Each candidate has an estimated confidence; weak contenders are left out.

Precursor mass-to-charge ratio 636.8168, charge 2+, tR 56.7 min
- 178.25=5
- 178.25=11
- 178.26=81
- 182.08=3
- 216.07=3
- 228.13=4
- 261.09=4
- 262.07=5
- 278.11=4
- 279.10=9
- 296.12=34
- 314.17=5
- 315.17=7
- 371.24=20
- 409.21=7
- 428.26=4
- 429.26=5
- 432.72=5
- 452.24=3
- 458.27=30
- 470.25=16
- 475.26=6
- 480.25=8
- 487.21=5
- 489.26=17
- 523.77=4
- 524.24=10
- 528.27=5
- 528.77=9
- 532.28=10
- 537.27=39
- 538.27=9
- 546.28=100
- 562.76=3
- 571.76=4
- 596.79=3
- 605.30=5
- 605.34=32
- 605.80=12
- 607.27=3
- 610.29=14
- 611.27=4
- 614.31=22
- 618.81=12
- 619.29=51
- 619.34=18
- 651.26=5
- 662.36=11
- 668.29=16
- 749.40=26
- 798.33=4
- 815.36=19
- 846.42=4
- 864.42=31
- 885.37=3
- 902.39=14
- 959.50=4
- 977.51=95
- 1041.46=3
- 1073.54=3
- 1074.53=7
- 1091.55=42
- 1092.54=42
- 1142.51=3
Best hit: RTLSFGSDLNY
Confidence: 99%
Alternatives: none
Formula: C56H85N15O19; Calculated monoisotopic mass: 1271.6146 Da; Explained intensity: 65%; Backbone bonds with an ion: 8 of 10; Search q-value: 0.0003; Source protein: Eukaryotic translation initiation factor 3 subunit A (EIF3A, Q14152); Residues: 489-499; Precursor neutral mass: 1271.619 Da
Fragment ions: 182.08 y1, 296.12 y2, 409.21 y3, 524.24 y4, 611.27 y5, 668.29 y6, 815.36 y7, 902.39 y8, 371.24 b3, 458.27 b4, 605.34 b5, 662.36 b6, 749.40 b7, 864.42 b8, 432.72 b8 2+, 977.51 b9, 489.26 b9 2+, 1091.55 b10, 546.28 b10 2+, 278.11 y2-H2O, 279.10 y2-NH3, 651.26 y6-NH3, 798.33 y7-NH3, 885.37 y8-NH3, 846.42 b8-H2O, 959.50 b9-H2O, 480.25 b9-H2O 2+, 1073.54 b10-H2O, 1074.53 b10-NH3, 537.27 b10-H2O 2+, 228.13 LN internal, 1092.54 b10 isotope

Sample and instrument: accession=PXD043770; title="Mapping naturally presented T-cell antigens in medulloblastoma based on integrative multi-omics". Organism of origin: Homo sapiens. Experimental condition: material: brain tumor tissue; clinical group: medulloblastoma; extract: HLA class I immunoprecipitation (W6/32). No enzymatic digestion preceded the measurement of these peptides. Acquired on Orbitrap Fusion Lumos with CID.